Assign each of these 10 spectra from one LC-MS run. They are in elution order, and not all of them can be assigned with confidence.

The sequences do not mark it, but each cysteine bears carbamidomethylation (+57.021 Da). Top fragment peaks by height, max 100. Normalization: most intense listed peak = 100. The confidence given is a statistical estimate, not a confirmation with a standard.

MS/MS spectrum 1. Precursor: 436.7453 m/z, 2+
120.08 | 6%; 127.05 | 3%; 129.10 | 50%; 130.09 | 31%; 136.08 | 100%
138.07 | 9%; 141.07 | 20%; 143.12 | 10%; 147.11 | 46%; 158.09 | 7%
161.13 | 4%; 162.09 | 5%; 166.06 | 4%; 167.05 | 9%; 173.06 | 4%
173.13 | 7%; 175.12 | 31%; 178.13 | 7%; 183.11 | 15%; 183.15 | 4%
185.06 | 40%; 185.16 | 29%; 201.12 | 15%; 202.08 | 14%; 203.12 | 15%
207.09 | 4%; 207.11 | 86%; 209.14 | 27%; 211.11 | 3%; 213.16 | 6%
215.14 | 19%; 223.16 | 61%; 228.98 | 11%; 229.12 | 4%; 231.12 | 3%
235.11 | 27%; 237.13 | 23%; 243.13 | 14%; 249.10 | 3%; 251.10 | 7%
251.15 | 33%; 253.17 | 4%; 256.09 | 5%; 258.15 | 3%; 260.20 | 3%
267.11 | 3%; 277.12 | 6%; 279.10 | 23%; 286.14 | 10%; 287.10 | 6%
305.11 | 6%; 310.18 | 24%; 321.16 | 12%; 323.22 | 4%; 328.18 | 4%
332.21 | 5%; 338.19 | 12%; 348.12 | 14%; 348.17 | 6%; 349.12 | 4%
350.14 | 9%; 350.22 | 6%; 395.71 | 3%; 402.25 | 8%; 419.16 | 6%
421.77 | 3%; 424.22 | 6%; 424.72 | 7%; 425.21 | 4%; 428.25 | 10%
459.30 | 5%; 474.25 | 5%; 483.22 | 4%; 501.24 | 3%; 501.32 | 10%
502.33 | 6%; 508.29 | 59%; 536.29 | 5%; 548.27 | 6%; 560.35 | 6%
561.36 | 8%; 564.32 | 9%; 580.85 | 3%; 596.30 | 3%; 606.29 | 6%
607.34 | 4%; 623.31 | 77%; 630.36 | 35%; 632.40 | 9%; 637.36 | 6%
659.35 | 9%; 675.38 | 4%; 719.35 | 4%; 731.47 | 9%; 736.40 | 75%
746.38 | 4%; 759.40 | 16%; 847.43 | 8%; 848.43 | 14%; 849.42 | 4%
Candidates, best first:
* LEEVVQR 0.70
Peak identities:
ion	m/z
y1-NH3	158.09
y1	175.12
a2	215.14
b2	243.13
y3	402.25
y4	501.32
y5	630.36
y6	759.40
Likely also present: HLDGIYR, 2+, precursor 437.23. Ions: b2 251.15, y4 508.29, b5 536.29, y5 623.31, y6 736.40

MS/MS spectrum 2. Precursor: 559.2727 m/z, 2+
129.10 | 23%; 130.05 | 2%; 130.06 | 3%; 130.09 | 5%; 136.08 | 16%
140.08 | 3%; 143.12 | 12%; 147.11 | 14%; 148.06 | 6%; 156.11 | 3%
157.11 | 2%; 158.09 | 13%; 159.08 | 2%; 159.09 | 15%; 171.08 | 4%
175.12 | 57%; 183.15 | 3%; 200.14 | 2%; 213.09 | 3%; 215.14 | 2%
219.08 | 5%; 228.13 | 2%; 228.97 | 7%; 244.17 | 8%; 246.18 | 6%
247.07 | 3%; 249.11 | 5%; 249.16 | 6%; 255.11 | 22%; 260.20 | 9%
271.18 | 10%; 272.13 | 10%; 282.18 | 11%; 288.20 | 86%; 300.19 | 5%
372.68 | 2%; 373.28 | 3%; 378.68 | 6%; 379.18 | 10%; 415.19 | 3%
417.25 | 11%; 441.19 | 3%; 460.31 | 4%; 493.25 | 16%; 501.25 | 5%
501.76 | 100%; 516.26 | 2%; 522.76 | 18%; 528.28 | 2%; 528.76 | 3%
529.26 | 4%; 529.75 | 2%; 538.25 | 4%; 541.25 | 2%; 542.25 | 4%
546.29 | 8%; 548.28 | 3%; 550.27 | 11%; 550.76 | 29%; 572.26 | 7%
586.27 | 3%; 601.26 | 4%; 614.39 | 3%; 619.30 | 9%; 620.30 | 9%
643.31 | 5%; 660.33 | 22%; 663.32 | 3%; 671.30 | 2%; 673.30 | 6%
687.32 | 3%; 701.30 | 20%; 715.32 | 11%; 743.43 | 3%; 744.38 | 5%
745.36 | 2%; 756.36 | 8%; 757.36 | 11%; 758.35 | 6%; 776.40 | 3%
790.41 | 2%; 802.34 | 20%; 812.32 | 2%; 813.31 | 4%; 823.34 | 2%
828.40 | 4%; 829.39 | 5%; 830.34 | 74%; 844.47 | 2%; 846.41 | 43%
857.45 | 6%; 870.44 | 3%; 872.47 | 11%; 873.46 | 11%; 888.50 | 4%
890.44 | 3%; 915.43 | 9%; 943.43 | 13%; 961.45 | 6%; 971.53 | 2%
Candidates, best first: unknown

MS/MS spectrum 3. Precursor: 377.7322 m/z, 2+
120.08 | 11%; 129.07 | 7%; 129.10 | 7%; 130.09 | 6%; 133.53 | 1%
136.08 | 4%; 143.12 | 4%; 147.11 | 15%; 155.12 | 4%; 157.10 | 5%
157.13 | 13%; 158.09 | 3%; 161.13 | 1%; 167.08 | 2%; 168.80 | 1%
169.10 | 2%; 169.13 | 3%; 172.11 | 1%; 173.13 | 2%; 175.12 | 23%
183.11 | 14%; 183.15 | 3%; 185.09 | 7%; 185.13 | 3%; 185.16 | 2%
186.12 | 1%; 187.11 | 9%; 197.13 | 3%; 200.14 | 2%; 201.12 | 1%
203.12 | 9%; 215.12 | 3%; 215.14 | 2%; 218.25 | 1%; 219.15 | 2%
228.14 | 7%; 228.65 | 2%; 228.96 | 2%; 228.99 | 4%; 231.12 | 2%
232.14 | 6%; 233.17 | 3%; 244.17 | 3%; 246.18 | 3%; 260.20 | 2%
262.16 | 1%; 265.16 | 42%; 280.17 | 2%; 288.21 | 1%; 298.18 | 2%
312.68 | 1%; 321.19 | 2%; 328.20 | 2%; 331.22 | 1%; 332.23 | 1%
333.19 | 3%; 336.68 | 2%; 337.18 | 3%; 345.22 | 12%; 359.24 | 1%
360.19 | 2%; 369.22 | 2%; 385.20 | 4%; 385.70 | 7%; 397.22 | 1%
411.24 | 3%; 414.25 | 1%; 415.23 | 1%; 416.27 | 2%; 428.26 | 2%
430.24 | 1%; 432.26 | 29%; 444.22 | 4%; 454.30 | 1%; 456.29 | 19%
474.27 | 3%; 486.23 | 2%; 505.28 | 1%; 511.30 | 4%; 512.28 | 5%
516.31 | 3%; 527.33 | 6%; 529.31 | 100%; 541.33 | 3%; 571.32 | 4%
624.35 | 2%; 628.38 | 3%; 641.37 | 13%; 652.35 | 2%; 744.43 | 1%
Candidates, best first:
* INLPAAR 0.40
Peak identities:
ion	m/z
y1-NH3	158.09
y1	175.12
a2	200.14
b2	228.14
y6-NH3^2	312.68
y6^2	321.19
p-NH3^2	369.22
y4-NH3	397.22
y4	414.25
y5	527.33
y6-NH3	624.35
y6	641.37

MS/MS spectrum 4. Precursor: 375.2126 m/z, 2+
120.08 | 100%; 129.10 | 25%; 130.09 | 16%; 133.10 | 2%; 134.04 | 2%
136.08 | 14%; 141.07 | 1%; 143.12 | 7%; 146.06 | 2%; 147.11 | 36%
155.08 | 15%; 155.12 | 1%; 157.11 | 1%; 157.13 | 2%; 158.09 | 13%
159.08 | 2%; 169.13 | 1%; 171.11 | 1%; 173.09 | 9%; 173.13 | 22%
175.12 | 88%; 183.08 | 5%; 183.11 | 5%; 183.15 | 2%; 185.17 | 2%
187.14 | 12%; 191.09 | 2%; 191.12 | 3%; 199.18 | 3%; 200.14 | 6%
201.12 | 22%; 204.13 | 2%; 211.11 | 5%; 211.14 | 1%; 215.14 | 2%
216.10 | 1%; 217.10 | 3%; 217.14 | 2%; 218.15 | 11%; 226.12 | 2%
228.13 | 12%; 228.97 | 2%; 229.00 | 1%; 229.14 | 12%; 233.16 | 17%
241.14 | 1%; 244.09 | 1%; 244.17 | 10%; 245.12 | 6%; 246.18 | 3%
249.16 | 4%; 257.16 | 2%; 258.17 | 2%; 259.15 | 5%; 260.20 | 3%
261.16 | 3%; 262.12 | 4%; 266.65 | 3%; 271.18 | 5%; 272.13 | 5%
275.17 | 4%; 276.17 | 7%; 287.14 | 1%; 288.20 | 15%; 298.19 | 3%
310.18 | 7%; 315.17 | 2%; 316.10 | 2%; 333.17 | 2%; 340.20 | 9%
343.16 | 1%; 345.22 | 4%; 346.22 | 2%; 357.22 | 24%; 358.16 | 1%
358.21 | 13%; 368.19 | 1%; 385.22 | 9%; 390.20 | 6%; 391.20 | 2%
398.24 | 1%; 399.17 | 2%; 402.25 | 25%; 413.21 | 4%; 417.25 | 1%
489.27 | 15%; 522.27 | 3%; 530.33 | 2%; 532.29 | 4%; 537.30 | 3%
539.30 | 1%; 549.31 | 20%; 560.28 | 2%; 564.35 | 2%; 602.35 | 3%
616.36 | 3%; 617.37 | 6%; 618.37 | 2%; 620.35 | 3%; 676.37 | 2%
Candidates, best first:
* FIVGDAK 0.90
Peak identities:
ion	m/z
imm. F	120.08
y1-H2O	129.10
y1-NH3	130.09
y1	147.11
y2-H2O	200.14
y2-NH3	201.12
y2	218.15
a2	233.16
int. GDA	244.09
b2	261.16
int. VGD	272.13
y3-H2O	315.17
y3	333.17
int. VGDA	343.16
y4	390.20
b4	417.25
y5	489.27
y6	602.35

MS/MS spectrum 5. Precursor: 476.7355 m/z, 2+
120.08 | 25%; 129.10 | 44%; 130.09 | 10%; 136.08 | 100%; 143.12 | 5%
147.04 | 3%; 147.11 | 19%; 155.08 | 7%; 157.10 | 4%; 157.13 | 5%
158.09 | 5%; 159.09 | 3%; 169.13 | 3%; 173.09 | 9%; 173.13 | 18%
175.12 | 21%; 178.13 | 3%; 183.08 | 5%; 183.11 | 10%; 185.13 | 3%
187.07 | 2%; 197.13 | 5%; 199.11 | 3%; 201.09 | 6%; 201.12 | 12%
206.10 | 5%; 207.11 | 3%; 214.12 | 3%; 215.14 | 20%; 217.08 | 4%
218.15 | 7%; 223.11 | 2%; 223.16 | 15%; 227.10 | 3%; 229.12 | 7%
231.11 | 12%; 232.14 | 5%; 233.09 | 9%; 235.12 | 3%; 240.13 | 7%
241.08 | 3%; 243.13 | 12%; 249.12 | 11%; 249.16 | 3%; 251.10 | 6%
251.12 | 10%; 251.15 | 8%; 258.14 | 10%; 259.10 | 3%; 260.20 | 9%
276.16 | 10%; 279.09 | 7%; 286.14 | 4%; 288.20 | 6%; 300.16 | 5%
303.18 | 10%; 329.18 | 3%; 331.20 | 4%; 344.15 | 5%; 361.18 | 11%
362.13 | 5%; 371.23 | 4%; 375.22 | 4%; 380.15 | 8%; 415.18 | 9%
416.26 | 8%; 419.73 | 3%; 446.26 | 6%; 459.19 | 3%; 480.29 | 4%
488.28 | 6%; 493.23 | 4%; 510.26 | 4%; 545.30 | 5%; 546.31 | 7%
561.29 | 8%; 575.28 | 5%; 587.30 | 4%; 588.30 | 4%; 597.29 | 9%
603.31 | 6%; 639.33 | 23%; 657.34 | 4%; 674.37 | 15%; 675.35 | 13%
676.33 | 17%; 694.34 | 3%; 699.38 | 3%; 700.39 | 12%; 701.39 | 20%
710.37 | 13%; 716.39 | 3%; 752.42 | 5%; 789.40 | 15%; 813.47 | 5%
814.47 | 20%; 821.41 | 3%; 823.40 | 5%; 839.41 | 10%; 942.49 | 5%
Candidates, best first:
* YDVDAIEK 0.55
Peak identities:
ion	m/z
y1-H2O	129.10
y1-NH3	130.09
imm. Y	136.08
y1	147.11
a2	251.10
y2-H2O	258.14
y2	276.16
b2	279.09
int. VDA	286.14
int. DAI	300.16
y3-H2O	371.23
y6-NH3	657.34
y6	674.37
y7	789.40

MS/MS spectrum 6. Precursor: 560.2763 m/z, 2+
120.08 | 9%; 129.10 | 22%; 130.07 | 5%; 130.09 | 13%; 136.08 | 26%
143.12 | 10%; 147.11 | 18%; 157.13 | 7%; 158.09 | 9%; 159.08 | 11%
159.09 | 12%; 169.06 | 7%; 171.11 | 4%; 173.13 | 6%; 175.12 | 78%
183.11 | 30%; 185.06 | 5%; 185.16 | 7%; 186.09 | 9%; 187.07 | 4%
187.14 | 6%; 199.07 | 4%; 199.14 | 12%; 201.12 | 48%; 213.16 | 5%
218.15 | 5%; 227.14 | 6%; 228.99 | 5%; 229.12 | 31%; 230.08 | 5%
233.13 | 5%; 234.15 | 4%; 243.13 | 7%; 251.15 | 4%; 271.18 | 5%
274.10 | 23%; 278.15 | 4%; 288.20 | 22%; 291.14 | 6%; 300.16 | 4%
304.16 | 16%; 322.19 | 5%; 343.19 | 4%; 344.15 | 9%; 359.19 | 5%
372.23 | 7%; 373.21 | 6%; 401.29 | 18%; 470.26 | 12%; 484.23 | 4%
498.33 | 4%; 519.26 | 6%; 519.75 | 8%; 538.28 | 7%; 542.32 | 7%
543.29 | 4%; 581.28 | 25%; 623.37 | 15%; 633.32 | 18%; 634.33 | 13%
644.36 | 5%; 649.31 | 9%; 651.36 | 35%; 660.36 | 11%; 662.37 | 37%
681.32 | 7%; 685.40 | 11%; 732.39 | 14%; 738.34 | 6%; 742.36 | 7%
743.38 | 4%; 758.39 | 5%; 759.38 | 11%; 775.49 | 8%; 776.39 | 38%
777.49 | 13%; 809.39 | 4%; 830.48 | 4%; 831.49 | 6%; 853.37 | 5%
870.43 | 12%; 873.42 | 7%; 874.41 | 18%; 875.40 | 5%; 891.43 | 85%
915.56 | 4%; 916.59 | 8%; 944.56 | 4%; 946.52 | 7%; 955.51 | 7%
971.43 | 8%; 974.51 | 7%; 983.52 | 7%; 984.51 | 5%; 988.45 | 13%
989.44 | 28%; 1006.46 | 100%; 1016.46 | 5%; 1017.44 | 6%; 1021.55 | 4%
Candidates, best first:
* LDDNTCLLR 0.98
Peak identities:
ion	m/z
y1-NH3	158.09
y1	175.12
a2	201.12
b2	229.12
int. DN	230.08
y2-NH3	271.18
y2	288.20
b3	344.15
y3	401.29
y5-H2O	644.36
y5	662.37
y6-NH3	759.38
y7-H2O	873.42
y7-NH3	874.41
y7	891.43
y8-H2O	988.45
y8-NH3	989.44
y8	1006.46

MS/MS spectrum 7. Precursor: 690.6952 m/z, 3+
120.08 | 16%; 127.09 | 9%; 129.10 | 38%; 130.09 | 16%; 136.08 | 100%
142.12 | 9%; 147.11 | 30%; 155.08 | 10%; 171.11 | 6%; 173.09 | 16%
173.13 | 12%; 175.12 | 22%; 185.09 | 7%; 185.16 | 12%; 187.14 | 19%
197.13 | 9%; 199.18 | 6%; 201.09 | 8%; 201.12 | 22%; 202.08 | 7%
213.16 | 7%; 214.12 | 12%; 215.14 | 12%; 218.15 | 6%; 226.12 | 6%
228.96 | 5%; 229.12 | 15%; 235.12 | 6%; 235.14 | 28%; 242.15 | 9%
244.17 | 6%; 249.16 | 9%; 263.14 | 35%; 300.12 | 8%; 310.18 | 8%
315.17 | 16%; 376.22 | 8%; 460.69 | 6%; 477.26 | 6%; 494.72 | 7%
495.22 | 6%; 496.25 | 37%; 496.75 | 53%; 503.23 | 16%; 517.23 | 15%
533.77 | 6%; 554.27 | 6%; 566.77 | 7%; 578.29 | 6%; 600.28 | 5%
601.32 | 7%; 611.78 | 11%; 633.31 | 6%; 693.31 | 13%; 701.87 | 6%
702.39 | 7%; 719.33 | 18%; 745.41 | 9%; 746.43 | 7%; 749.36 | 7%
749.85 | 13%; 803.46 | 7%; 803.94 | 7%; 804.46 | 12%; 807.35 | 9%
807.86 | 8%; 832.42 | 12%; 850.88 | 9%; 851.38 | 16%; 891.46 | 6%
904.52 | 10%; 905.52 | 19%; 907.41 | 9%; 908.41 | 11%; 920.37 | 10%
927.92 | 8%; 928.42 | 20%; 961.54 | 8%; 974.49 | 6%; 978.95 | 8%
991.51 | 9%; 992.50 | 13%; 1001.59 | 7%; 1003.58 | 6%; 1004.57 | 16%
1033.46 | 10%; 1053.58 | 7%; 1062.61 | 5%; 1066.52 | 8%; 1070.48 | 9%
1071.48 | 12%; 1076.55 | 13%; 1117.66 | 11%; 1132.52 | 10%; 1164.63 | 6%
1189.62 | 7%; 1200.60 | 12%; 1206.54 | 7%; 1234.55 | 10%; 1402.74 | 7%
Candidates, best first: unknown

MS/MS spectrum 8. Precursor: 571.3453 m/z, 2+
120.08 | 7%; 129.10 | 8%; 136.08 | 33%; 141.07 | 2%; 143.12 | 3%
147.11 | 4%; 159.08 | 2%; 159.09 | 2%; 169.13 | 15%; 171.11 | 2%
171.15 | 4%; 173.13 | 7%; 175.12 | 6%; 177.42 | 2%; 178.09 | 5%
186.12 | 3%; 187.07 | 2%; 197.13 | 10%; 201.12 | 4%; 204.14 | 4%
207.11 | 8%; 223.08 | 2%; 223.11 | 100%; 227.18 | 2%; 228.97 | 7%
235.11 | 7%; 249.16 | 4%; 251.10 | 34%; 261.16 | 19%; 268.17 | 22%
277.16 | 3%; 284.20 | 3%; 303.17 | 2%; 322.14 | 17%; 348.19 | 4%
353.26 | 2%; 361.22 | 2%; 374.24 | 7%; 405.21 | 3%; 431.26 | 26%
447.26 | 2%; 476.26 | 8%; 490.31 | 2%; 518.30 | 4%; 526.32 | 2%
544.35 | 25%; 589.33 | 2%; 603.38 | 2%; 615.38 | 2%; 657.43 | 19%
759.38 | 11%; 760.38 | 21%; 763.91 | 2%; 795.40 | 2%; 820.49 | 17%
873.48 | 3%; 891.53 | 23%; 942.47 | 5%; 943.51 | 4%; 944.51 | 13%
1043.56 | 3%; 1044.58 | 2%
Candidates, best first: no confident match
Some peaks fit a peptide that may have been co-isolated: SYAYILGLGGK, 2+, precursor 571.32. Ions: y1 147.11, y2 204.14, b2 251.10, y3 261.16, b3 322.14, y4 374.24, y5 431.26, y6 544.35, y7 657.43, y8 820.49, y9 891.53

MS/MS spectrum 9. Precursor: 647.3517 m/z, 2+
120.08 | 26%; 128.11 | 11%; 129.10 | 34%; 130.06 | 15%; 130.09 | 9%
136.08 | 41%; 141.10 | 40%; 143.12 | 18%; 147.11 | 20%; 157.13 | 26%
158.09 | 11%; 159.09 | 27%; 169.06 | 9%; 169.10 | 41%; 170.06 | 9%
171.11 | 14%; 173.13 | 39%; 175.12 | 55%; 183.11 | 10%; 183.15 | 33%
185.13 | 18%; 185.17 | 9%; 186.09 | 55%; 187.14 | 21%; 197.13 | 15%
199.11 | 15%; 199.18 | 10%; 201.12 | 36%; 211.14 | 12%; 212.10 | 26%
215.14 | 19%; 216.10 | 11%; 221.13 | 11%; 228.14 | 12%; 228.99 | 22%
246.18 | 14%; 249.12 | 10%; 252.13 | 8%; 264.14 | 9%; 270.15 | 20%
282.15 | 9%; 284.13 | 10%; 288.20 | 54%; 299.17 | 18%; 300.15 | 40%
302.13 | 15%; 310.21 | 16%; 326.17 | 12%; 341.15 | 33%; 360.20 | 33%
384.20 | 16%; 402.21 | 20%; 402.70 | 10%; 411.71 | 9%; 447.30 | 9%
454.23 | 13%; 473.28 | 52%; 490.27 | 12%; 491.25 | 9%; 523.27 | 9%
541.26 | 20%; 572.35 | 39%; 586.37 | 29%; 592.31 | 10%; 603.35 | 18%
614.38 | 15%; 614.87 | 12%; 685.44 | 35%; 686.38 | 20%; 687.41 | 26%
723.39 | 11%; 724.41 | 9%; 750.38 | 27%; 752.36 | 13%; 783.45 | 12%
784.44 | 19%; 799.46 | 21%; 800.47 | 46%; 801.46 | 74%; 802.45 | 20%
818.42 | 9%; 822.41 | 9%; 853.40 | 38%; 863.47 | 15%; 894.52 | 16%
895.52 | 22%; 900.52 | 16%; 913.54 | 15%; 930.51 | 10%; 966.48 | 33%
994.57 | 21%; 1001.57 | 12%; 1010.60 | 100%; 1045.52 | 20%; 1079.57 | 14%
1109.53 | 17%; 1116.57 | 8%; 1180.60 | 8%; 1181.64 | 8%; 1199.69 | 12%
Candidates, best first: no confident match

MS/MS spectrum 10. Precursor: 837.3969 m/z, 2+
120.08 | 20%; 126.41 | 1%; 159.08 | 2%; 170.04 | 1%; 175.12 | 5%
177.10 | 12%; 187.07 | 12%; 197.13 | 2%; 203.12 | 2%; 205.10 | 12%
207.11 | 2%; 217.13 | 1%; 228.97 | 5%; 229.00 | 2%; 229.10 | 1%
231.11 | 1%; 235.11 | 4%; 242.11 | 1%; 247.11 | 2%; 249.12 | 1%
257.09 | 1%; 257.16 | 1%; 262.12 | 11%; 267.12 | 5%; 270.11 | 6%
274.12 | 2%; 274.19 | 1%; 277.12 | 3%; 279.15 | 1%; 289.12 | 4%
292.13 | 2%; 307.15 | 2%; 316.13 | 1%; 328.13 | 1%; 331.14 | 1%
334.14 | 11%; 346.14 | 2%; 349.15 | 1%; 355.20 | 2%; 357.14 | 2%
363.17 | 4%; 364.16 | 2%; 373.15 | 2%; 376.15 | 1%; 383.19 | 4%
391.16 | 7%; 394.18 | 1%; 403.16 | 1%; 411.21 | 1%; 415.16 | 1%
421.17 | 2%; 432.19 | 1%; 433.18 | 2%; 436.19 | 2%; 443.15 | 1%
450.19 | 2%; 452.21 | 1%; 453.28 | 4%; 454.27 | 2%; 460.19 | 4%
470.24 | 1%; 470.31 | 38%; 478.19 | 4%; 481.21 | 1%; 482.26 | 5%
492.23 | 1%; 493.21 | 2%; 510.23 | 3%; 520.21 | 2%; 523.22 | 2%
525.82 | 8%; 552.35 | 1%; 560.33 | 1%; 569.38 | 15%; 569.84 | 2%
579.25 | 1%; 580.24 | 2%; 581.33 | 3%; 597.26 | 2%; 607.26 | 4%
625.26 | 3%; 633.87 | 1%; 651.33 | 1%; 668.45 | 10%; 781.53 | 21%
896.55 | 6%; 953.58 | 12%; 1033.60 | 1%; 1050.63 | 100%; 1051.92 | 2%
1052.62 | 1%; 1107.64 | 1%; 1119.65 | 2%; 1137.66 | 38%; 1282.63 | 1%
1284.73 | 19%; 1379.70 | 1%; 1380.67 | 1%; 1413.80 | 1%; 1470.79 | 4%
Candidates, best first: no confident match

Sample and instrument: The sample was digested using trypsin. Instrument: Orbitrap Exploris 480 (fragmentation by HCD).